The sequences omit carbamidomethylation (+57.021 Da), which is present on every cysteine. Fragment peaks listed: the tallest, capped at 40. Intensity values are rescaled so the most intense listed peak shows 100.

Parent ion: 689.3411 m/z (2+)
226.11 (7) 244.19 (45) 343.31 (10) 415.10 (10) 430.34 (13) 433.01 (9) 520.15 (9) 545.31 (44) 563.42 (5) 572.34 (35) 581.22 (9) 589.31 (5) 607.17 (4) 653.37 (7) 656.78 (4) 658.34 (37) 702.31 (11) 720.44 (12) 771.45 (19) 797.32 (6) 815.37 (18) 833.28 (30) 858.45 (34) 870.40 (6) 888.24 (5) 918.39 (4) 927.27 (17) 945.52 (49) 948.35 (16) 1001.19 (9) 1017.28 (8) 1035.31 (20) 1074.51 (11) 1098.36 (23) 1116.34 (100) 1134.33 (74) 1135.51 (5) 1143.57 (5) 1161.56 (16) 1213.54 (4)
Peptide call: N(+0.98)TSESSLLDSVPK
P(correct): 99%
Elemental formula: C57H96N14O25; Precursor mass error: +0.4 ppm; Bond coverage: 10 of 12; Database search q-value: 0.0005; Neutral mass: 1376.668 Da; Stretches of unproven order: N1-T2, P12-K13
Fragment ions:
226.11 (7)[y2-H2O] 244.19 (45)[y2] 343.31 (10)[y3] 415.10 (10)[b4-H2O] 430.34 (13)[y4] 433.01 (9)[b4] 520.15 (9)[b5] 545.31 (44)[y5] 563.42 (5)[unknown] 572.34 (35)[y11-H2O(2+)] 581.22 (9)[y11(2+)] 589.31 (5)[b6-H2O] 607.17 (4)[b6] 653.37 (7)[unknown] 656.78 (4)[unknown] 658.34 (37)[y6] 702.31 (11)[b7-H2O] 720.44 (12)[b7] 771.45 (19)[y7] 797.32 (6)[unknown] 815.37 (18)[b8-H2O] 833.28 (30)[b8] 858.45 (34)[y8] 870.40 (6)[unknown] 888.24 (5)[unknown] 918.39 (4)[unknown] 927.27 (17)[unknown] 945.52 (49)[y9] 948.35 (16)[b9] 1001.19 (9)[unknown] 1017.28 (8)[b10-H2O] 1035.31 (20)[b10] 1074.51 (11)[y10] 1098.36 (23)[unknown] 1116.34 (100)[unknown] 1134.33 (74)[b11] 1135.51 (5)[b11+i] 1143.57 (5)[y11-H2O] 1161.56 (16)[y11] 1213.54 (4)[b12-H2O]

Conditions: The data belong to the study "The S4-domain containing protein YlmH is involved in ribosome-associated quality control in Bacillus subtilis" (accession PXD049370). Sample organism: Bacillus subtilis subsp. subtilis str. 168. Sample details: strain: 168; material: cells; medium: LB; extract: anti-FLAG affinity pull-down, in-gel tryptic digest. Protease: trypsin. Instrument = Q Exactive Plus. Fragment m/z values are accurate only to about 0.5.